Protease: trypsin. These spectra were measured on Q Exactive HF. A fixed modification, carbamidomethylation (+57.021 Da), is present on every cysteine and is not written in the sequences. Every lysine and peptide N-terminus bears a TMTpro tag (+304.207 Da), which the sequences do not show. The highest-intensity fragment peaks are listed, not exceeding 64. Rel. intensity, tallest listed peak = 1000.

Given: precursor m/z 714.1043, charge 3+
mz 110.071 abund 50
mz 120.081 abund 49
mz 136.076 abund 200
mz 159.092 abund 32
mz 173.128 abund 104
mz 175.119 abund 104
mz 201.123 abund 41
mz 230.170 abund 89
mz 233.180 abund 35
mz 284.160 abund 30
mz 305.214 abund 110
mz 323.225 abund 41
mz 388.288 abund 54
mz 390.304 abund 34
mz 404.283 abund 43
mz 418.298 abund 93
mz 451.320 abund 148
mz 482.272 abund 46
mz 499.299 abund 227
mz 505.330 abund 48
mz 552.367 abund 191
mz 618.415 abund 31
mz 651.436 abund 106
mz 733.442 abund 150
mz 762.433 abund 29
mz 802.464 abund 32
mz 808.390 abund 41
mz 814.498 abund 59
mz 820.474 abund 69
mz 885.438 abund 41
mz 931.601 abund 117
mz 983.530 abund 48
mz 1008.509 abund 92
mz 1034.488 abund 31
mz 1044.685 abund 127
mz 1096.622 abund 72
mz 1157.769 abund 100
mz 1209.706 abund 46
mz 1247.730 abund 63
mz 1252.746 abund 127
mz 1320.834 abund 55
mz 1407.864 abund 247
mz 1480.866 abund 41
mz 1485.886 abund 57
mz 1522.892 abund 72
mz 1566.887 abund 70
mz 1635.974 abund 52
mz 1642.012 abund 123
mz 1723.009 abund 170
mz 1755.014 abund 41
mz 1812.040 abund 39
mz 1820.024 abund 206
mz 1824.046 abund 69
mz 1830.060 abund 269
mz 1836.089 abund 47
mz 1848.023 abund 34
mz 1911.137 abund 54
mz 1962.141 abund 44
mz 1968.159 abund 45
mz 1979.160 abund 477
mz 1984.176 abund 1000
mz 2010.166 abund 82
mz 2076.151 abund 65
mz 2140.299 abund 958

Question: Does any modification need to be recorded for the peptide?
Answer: Modifications to report: none.

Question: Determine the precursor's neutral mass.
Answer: 2139.291 Da; that is (m/z − 1.00728) times 3.

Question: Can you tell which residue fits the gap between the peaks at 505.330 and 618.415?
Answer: A gap of 113.085 fits leucine or isoleucine (L/I), residue mass 113.084.

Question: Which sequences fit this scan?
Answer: LSLDSYLLKPVQR 99%

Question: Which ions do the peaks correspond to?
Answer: 136.076 Y immonium, 175.119 y1, 305.214 intact tag, 390.304 a1, 418.298 b1, 482.272 y4-17, 499.299 y4, 505.330 b2, 618.415 b3, 733.442 b4, 802.464 b5-18, 820.474 b5, 931.601 y5, 983.530 b6, 1044.685 y6, 1096.622 b7, 1157.769 y7, 1209.706 b8, 1320.834 y8, 1407.864 y9, 1522.892 y10, 1635.974 y11, 1642.012 b9, 1723.009 y12, 2140.299 p

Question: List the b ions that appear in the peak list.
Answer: b1, b2, b3, b4, b5, b6, b7, b8 and b9.

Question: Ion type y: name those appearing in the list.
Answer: y1, y4, y5, y6, y7, y8, y9, y10, y11 and y12.

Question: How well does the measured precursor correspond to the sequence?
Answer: Using the theoretical m/z of 714.1044, one obtains an error of -0.1 ppm.